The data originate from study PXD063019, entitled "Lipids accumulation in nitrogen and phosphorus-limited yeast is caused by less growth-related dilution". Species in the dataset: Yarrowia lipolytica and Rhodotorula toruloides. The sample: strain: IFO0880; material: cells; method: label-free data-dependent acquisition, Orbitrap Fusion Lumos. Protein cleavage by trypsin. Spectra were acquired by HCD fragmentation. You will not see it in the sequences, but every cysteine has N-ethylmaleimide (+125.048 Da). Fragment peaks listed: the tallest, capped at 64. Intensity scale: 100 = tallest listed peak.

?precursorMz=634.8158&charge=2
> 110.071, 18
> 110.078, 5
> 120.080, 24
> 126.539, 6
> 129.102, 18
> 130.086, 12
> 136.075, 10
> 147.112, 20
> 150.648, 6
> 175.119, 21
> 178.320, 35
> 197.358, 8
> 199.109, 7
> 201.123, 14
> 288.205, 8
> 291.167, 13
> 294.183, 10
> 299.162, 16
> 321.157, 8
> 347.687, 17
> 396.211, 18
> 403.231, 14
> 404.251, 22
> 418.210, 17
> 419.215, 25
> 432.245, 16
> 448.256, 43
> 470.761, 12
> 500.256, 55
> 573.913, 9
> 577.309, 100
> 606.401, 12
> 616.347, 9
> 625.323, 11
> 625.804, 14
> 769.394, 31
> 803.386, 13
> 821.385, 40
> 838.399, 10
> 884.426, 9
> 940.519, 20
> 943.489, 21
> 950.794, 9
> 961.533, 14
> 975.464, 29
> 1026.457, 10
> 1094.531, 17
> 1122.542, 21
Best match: DLRDGYTPGFK, probability 99%
Chemical formula: C57H85N15O18
Monoisotopic mass: 1267.6197 Da
Share of listed intensity explained: 56%
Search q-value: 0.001
Measured neutral mass: 1267.617 Da
Termini: one end was not made by the enzyme
Matched peaks: 120.080 = immonium F | 129.102 = y1-H2O | 130.086 = y1-NH3 | 136.075 = immonium Y | 147.112 = y1 | 199.109 = int(TP) | 201.123 = a2 | 294.183 = y2 | 347.687 = y6-H2O++ | 448.256 = y4 | 500.256 = b4 | 577.309 = y10++ | 625.804 = precursor-H2O++ | 769.394 = y7 | 803.386 = b7-H2O | 821.385 = b7 | 884.426 = y8 | 975.464 = b9 | 1094.531 = a10 | 1122.542 = b10